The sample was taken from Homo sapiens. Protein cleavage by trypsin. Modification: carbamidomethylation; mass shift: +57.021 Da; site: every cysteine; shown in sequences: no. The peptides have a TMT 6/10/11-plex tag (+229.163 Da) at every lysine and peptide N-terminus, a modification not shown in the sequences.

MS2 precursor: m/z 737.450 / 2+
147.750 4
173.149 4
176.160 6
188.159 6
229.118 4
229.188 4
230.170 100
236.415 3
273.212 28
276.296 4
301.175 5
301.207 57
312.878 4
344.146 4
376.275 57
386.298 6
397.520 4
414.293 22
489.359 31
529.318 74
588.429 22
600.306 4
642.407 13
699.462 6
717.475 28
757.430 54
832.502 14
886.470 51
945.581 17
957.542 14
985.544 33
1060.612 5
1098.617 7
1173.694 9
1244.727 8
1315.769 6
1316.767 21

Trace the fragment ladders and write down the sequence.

The precursor m/z of 737.450 at charge 2+ translates to a neutral mass of 1472.885 Da.

Take water plus a proton (19.018) as the start and read the y series from the C-terminus:
y1 376.275: +357.257 = K(+229.16)
y2 489.359: +113.084 = L/I
y3 588.429: +99.070 = V
y4 717.475: +129.046 = E
y5 832.502: +115.027 = D
y6 945.581: +113.079 = L/I
y7 1060.612: +115.031 = D
y8 1173.694: +113.082 = L/I
End of the y ladder to MH+: 300.20 = A with the terminal +229.16

The b ladder begins at 1.007 (a proton) and is read from the N-terminus:
b1 301.207: +300.200 = A with the terminal +229.16
b2 414.293: +113.086 = L/I
b3 529.318: +115.025 = D
b4 642.407: +113.089 = L/I
b5 757.430: +115.023 = D
b6 886.470: +129.040 = E
b7 985.544: +99.074 = V
b8 1098.617: +113.073 = L/I
Whole peptide (MH+, less water) minus the last b ion: 357.27 = K(+229.16)

The matched sequence, ALDLDEVIK, has a theoretical mass of 1472.886 Da. The steps do not tell L from I, so the letters chosen there are not shown by the ladders.

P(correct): 99%
Peak identities:
* 229.118 = internal LD
* 230.170 = cleaved tag
* 273.212 = a1
* 301.207 = b1
* 344.146 = internal DLD
* 376.275 = y1
* 386.298 = a2
* 414.293 = b2
* 489.359 = y2
* 529.318 = b3
* 588.429 = y3
* 642.407 = b4
* 699.462 = y4-H2O
* 717.475 = y4
* 757.430 = b5
* 832.502 = y5
* 886.470 = b6
* 945.581 = y6
* 957.542 = a7
* 985.544 = b7
* 1060.612 = y7
* 1098.617 = b8
* 1173.694 = y8